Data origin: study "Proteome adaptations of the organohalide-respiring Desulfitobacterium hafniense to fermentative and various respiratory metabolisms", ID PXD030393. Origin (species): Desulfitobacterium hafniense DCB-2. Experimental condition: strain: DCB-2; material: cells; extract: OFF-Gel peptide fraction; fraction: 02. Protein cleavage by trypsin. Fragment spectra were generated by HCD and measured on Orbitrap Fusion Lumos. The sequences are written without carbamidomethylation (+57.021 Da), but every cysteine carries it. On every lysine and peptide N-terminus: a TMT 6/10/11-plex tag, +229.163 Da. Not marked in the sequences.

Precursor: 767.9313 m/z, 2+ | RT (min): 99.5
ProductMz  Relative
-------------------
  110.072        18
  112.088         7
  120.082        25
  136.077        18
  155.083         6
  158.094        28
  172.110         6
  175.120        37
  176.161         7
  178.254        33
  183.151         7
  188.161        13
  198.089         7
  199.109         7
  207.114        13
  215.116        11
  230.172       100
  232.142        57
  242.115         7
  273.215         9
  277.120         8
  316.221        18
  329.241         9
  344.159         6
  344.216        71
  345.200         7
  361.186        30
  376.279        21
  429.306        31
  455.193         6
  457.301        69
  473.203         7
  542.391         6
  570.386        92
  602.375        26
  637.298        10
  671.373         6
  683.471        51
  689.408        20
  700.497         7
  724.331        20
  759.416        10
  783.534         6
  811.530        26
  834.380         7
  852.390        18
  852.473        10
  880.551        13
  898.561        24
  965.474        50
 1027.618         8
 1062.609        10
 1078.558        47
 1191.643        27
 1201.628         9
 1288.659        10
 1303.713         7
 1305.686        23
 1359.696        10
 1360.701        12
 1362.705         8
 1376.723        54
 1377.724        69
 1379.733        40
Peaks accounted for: y1+ +R 175.12, y2+ +G 232.14, y3+ +E 361.19, y5+ +FE 637.30, y6+ +S 724.33, y7+ +Q 852.39, y8+ +L 965.47, y9+ +L 1078.56, y10+ +L 1191.64, b1+ +N 344.22, b2+ +L 457.30, b3+ +L 570.39, b4+ +L 683.47, b5+ +Q 811.53, b6+ +S 898.56, b9+ +FEE 1303.71, y1-NH3+ 158.09, y2-NH3+ 215.12, y3-NH3+ 344.16, y4-NH3+ 473.20, y7-H2O+ 834.38, b6-H2O+ 880.55, b7-H2O+ 1027.62, a1+ 316.22, a2+ 429.31, a3+ 542.39, a5+ 783.53, prec-NH3++ 759.42, internal FE 277.12, Imm-R-NH3 112.09, Imm-F 120.08, cleaved tag 230.17
Likeliest peptide: NLLLQSFEEGR
Match confidence: 99%
Could also be: n/a
Modifications: only the fixed ones
Elemental formula: C65[13C]4H112N17[15N]O21
Theoretical neutral mass: 1533.8354 Da
Error: +8.2 ppm
Share of listed intensity explained: 64%
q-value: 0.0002
From protein: DUF917 domain-containing protein (Dhaf_2201, B8FSM4)
Residues: 33-43
Protein's organism: Desulfitobacterium hafniense
Residues whose order the peaks leave open: F7-E8